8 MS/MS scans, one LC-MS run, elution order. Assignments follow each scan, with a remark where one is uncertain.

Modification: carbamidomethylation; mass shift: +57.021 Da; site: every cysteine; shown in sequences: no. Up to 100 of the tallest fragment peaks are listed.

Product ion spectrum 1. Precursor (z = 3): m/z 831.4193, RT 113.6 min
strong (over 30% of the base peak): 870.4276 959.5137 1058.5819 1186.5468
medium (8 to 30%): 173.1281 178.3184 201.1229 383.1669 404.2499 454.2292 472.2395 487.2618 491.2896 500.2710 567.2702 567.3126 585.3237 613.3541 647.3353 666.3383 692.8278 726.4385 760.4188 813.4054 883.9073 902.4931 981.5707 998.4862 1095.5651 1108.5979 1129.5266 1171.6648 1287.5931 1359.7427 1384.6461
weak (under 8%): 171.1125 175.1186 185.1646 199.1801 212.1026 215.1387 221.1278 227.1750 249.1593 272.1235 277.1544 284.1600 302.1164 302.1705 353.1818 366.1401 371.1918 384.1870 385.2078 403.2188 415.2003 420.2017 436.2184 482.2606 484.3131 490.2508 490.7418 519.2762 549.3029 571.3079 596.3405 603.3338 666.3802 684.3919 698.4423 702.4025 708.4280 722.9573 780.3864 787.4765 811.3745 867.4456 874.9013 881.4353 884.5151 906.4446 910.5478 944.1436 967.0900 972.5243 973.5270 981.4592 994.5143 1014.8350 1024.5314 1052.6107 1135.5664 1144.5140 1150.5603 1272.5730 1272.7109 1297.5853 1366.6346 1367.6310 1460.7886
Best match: LIKEEIPNGNPTGMQGFVFNMR, very strong, 99%
Precursor mass error: +0.4 ppm
Ions assigned: 175.1186 = y1; 199.1801 = a2; 227.1750 = b2; 383.1669 = internal PNGN; 420.2017 = y3; 454.2292 = internal EIPN; 484.3131 = b4; 500.2710 = internal IKEE; 567.2702 = y4; 603.3338 = b11++; 613.3541 = b5; 666.3383 = y5; 692.8278 = y12++; 698.4423 = a6; 708.4280 = b6-H2O; 726.4385 = b6; 813.4054 = y6; 870.4276 = y7; 874.9013 = y16-H2O++; 883.9073 = y16++; 981.4592 = y8-NH3; 998.4862 = y8; 1108.5979 = b10; 1129.5266 = y9; 1150.5603 = b21-H2O++; 1186.5468 = y10; 1287.5931 = y11; 1366.6346 = y12-H2O; 1367.6310 = y12-NH3; 1384.6461 = y12

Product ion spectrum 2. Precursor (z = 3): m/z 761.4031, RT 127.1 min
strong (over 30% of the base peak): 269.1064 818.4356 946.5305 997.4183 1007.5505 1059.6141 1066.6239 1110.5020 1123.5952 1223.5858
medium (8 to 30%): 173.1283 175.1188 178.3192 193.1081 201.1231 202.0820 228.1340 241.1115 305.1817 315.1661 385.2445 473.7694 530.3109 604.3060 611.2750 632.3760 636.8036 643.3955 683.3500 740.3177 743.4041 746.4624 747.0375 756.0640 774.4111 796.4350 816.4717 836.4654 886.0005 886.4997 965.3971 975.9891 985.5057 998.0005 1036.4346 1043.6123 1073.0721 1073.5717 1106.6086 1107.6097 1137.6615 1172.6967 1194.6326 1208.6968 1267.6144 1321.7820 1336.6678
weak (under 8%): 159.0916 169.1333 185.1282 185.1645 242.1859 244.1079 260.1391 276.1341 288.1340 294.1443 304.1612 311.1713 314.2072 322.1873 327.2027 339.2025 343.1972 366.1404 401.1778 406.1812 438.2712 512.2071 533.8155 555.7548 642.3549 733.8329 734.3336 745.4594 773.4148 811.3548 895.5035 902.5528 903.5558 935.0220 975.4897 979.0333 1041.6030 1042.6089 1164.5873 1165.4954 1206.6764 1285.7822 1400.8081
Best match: HMGWVEAADLIIKGTNGAISAK, very strong, 99%
Precursor mass error: -0.6 ppm
Ions assigned: 159.0916 = immonium W; 185.1282 = internal AI; 201.1231 = y2-NH3; 241.1115 = a2; 242.1859 = internal IK; 244.1079 = internal GW; 269.1064 = b2; 305.1817 = y3; 343.1972 = internal AISA; 406.1812 = b7++; 473.7694 = y10++; 512.2071 = b4; 530.3109 = y11++; 555.7548 = b10++; 611.2750 = b5; 642.3549 = y7-H2O; 643.3955 = y13++; 740.3177 = b6; 743.4041 = y8-H2O; 811.3548 = b7; 818.4356 = y9; 836.4654 = y17++; 886.0005 = y18++; 886.4997 = y18++ M+1; 946.5305 = y10; 979.0333 = y19++; 997.4183 = b9; 1007.5505 = y20++; 1041.6030 = y11-H2O; 1042.6089 = y11-H2O M+1; 1043.6123 = y11-H2O M+2; 1059.6141 = y11; 1073.0721 = y21++; 1073.5717 = y21++ M+1; 1110.5020 = b10; 1172.6967 = y12; 1223.5858 = b11; 1285.7822 = y13; 1336.6678 = b12; 1400.8081 = y14
Likely interfering peptide: GGSQAPMVLFVDFR, charge 2, m/z 762.39; its peaks: 175.1188 = y1; 202.0820 = b3; 322.1873 = y2; 401.1778 = b5; 683.3500 = y5; 796.4350 = y6; 895.5035 = y7; 1123.5952 = y9; 1194.6326 = y10

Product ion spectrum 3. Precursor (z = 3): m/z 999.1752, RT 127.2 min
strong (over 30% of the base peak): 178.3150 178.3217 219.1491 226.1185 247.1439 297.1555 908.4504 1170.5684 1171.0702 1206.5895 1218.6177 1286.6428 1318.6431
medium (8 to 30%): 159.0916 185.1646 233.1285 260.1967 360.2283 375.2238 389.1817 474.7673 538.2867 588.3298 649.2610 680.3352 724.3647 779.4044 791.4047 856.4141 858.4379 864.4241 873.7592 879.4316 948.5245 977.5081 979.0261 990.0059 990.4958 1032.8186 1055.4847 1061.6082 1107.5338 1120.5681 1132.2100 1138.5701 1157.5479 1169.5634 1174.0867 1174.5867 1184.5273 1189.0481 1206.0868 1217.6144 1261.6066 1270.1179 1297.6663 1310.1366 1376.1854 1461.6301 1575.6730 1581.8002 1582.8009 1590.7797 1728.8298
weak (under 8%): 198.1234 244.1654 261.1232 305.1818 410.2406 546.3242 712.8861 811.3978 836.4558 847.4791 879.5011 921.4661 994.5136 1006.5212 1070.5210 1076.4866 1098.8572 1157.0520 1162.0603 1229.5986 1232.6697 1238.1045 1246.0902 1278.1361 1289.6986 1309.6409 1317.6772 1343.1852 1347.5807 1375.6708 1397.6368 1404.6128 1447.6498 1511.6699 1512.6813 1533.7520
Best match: FVLPQAPTRPVTINGGYEM[+15.9949]PSWYDIK, very strong, 99%
Precursor mass error: +2.9 ppm
Ions assigned: 159.0916 = immonium W; 219.1491 = a2; 247.1439 = b2; 260.1967 = y2; 297.1555 = internal PQA; 360.2283 = b3; 375.2238 = y3; 410.2406 = internal LPQA; 538.2867 = y4; 649.2610 = internal PSWYD; 724.3647 = y5; 811.3978 = y6; 879.4316 = y23+++; 908.4504 = y7; 1055.4847 = y8; 1138.5701 = y20-CH4SO++; 1162.0603 = y20-NH3++; 1170.5684 = y20++; 1171.0702 = y20++ M+1; 1174.0867 = y21-CH4SO++; 1174.5867 = y21-CH4SO++ M+1; 1184.5273 = y9; 1206.0868 = y21++; 1206.5895 = y21++ M+1; 1261.6066 = y22-NH3++; 1270.1179 = y22++; 1286.6428 = y23-CH4SO++; 1309.6409 = y23-H2O++; 1310.1366 = y23-NH3++; 1318.6431 = y23++; 1347.5807 = y10; 1397.6368 = y12-CH4SO; 1404.6128 = y11; 1461.6301 = y12; 1511.6699 = y13-CH4SO; 1512.6813 = y13-CH4SO M+1; 1575.6730 = y13

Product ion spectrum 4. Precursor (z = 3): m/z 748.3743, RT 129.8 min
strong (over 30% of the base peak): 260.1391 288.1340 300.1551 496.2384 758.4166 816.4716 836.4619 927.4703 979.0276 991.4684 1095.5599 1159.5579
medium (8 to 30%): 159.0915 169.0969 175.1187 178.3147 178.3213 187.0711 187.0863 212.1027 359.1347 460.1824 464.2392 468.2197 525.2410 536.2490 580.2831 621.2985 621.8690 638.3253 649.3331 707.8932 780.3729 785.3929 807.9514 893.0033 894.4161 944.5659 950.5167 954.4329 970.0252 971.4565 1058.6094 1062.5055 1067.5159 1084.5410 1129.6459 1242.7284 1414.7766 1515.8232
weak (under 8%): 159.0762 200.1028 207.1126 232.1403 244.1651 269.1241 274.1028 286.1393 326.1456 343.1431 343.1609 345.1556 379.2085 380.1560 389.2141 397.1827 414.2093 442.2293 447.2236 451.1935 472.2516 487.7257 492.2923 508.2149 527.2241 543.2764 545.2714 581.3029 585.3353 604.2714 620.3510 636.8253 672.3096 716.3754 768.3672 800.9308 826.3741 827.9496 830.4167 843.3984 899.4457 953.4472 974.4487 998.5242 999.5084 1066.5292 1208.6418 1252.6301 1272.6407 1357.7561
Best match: GELFGPGNAQLPAPNMLM[+15.9949]VDR, strong, 90%
Precursor mass error: +6.1 ppm
Ions assigned: 159.0762 = a2; 175.1187 = y1; 187.0711 = b2; 212.1027 = internal GPG; 269.1241 = internal PGN; 300.1551 = b3; 326.1456 = internal GPGN; 343.1431 = internal PNM; 389.2141 = y3; 447.2236 = b4; 464.2392 = y8-CH4SO++; 468.2197 = internal PGNAQ; 472.2516 = y4-CH4SO; 487.7257 = y8-NH3++; 496.2384 = y8++; 536.2490 = y4; 580.2831 = y10++; 581.3029 = internal PGNAQL; 585.3353 = y5-CH4SO; 636.8253 = y11++; 649.3331 = y5; 716.3754 = y6-CH4SO; 780.3729 = y6; 826.3741 = b9-NH3; 830.4167 = y7-CH4SO; 843.3984 = b9; 894.4161 = y7; 927.4703 = y8-CH4SO; 953.4472 = b10-H2O; 954.4329 = b10-NH3; 971.4565 = b10; 974.4487 = y8-NH3; 991.4684 = y8; 1062.5055 = y9; 1066.5292 = b11-H2O; 1067.5159 = b11-NH3; 1084.5410 = b11; 1095.5599 = y10-CH4SO; 1159.5579 = y10; 1208.6418 = y11-CH4SO; 1252.6301 = b13; 1272.6407 = y11
Likely interfering peptide: TWGDLGVTGDLANKPVQLFGR, charge 3, m/z 748.73; its peaks: 232.1403 = y2; 288.1340 = b2; 345.1556 = b3; 379.2085 = y3; 460.1824 = b4; 492.2923 = y4; 620.3510 = y5; 816.4716 = y7; 944.5659 = y8; 1058.6094 = y9; 1129.6459 = y10; 1242.7284 = y11; 1357.7561 = y12; 1414.7766 = y13; 1515.8232 = y14

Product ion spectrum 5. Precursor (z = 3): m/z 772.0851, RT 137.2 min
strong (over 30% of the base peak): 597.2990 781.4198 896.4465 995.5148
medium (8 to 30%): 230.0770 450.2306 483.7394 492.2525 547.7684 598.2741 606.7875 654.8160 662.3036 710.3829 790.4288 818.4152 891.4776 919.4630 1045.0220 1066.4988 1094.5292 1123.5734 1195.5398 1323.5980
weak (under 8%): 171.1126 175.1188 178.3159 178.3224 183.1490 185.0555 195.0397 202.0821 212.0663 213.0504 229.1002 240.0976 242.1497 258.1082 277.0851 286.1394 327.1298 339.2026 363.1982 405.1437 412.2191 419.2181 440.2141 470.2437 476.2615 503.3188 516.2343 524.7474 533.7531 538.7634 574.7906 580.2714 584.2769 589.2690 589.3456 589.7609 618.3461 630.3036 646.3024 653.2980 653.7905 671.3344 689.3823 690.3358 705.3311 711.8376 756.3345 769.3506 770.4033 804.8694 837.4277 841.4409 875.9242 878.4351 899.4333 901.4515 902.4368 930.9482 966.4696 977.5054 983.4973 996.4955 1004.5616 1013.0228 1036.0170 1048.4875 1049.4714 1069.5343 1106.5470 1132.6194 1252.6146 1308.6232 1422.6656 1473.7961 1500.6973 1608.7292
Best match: AVITGDNVAPMLQLTTADGSVLK, strong, 90%
Precursor mass error: +3.7 ppm
Ions assigned: 171.1126 = b2; 503.3188 = y5; 618.3461 = y6; 671.3344 = b7; 689.3823 = y7; 770.4033 = b8; 790.4288 = y8; 841.4409 = b9; 891.4776 = y9; 1004.5616 = y10; 1069.5343 = b11; 1132.6194 = y11; 1473.7961 = y14

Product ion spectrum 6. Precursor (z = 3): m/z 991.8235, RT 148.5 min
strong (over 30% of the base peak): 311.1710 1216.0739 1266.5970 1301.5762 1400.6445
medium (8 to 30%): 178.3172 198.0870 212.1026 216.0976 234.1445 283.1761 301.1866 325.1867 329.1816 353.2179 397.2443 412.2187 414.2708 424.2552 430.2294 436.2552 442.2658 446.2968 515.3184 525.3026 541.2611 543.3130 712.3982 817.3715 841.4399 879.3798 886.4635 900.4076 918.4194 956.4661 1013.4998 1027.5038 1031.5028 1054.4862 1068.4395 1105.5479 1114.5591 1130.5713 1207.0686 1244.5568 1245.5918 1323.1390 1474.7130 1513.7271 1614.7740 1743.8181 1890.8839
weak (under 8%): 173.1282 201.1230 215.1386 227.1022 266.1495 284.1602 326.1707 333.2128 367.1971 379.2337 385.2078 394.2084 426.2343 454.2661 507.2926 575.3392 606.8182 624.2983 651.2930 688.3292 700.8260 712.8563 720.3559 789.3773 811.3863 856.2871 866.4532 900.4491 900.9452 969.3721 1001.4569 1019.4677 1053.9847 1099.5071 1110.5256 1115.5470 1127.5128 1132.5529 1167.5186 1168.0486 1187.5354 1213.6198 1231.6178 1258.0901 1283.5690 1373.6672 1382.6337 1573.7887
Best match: GASLLTPNLSEFETIVGGCADEHELVSK, moderate, 75% / GASLITPNLSEFETIVGGCADEHELVSK, very weak, 25%
The I/L forms fit the peaks equally well.
Ions assigned, assuming the first: 173.1282 = internal SL-CO; 198.0870 = b3-H2O; 201.1230 = internal SL; 212.1026 = internal PN; 215.1386 = y4-NH3++; 216.0976 = b3; 234.1445 = y2; 301.1866 = a4; 311.1710 = b4-H2O; 325.1867 = internal PNL; 329.1816 = b4; 333.2128 = y3; 412.2187 = y7-H2O++; 414.2708 = a5; 424.2552 = b5-H2O; 426.2343 = internal LTPN; 442.2658 = b5; 446.2968 = y4; 515.3184 = a6; 525.3026 = b6-H2O; 541.2611 = internal PNLSE; 543.3130 = b6; 575.3392 = y5; 651.2930 = y12++; 688.3292 = internal PNLSEF; 700.8260 = y13++; 712.3982 = y6; 841.4399 = y7; 956.4661 = y8; 1001.4569 = y18-H2O++; 1027.5038 = y9; 1053.9847 = y19++; 1054.4862 = y19++ M+1; 1110.5256 = y20++; 1187.5354 = y10; 1207.0686 = y22-H2O++; 1216.0739 = y22++; 1244.5568 = y11; 1258.0901 = y23-NH3++; 1266.5970 = y23++; 1283.5690 = y12-H2O; 1301.5762 = y12; 1323.1390 = y24++; 1382.6337 = y13-H2O; 1400.6445 = y13; 1513.7271 = y14; 1614.7740 = y15; 1743.8181 = y16; 1890.8839 = y17

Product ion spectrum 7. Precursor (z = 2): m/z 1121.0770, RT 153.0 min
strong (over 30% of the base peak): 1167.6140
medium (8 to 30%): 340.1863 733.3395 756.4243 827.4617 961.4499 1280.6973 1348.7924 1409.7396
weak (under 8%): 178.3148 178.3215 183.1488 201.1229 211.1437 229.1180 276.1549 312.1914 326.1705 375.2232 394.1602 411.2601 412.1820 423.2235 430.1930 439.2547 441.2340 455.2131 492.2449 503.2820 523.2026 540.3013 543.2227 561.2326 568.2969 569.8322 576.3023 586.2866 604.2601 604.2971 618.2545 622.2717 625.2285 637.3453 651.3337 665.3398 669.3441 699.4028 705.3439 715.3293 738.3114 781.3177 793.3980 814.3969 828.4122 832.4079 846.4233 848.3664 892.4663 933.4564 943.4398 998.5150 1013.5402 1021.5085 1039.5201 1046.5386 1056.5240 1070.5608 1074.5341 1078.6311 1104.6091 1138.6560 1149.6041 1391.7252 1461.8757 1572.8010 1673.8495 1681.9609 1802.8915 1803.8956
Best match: DLPLETYEIPGWAGPVQVEK, very strong, 99%
Precursor mass error: +1.3 ppm
Ions assigned: 183.1488 = internal LP-CO; 201.1229 = a2; 211.1437 = internal LP; 229.1180 = b2; 276.1549 = y2; 326.1705 = b3; 340.1863 = internal PLE; 375.2232 = y3; 394.1602 = internal ETY; 411.2601 = a4; 439.2547 = b4; 441.2340 = internal PLET; 503.2820 = y4; 523.2026 = internal ETYE; 540.3013 = a5; 568.2969 = b5; 604.2971 = internal PLETY; 651.3337 = b6-H2O; 669.3441 = b6; 699.4028 = y6; 733.3395 = internal PLETYE; 756.4243 = y7; 814.3969 = b7-H2O; 827.4617 = y8; 832.4079 = b7; 933.4564 = a8; 943.4398 = b8-H2O; 961.4499 = b8; 1013.5402 = y9; 1046.5386 = a9; 1056.5240 = b9-H2O; 1070.5608 = y10; 1074.5341 = b9; 1149.6041 = y11-H2O; 1167.6140 = y11; 1280.6973 = y12; 1391.7252 = y13-H2O; 1409.7396 = y13; 1572.8010 = y14; 1673.8495 = y15; 1802.8915 = y16; 1803.8956 = y16 M+1

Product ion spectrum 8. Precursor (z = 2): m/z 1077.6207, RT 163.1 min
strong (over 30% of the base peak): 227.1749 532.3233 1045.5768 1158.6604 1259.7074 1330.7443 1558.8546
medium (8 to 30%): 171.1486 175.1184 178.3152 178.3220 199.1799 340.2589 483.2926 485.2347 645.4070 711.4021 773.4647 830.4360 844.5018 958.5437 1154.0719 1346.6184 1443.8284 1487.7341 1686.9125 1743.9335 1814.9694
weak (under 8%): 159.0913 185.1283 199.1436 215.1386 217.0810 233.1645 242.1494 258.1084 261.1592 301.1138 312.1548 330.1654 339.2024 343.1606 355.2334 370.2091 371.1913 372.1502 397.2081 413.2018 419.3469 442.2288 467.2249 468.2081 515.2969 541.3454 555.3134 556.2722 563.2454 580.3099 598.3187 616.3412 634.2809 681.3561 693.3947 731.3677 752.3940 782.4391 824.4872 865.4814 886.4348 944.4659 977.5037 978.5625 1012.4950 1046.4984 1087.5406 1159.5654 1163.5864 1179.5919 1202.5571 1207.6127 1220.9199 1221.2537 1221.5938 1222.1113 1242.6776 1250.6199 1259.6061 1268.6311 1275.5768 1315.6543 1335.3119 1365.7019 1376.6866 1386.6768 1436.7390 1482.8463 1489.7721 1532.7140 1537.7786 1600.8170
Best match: LLLAGQDLATISNAQIPFLR, very strong, 99%
Precursor mass error: +2.8 ppm
Ions assigned: 175.1184 = y1; 185.1283 = internal LA; 199.1799 = a2; 215.1386 = internal TI; 227.1749 = b2; 233.1645 = internal FL-CO; 242.1494 = internal QI; 261.1592 = internal FL; 301.1138 = internal GQD; 339.2024 = internal QIP; 340.2589 = b3; 355.2334 = internal LLAG; 370.2091 = internal LAGQ; 372.1502 = internal AGQD; 515.2969 = y4-NH3; 532.3233 = y4; 645.4070 = y5; 693.3947 = b7-H2O; 711.4021 = b7; 773.4647 = y6; 824.4872 = b8; 844.5018 = y7; 958.5437 = y8; 978.5625 = b10-H2O; 1045.5768 = y9; 1158.6604 = y10; 1242.6776 = y11-NH3; 1259.7074 = y11; 1330.7443 = y12; 1443.8284 = y13; 1558.8546 = y14; 1686.9125 = y15; 1743.9335 = y16; 1814.9694 = y17

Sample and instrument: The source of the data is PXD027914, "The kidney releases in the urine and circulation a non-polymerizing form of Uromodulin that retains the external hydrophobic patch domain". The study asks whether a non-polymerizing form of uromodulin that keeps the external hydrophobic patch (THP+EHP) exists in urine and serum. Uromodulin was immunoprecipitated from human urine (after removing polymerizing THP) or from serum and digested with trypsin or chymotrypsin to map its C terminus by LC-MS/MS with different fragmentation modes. Conditions of this sample: organism: Homo sapiens; method: Orbitrap Fusion Lumos, trypsin digest, EThcD. Proteins were cut into peptides with trypsin. These are HCD spectra.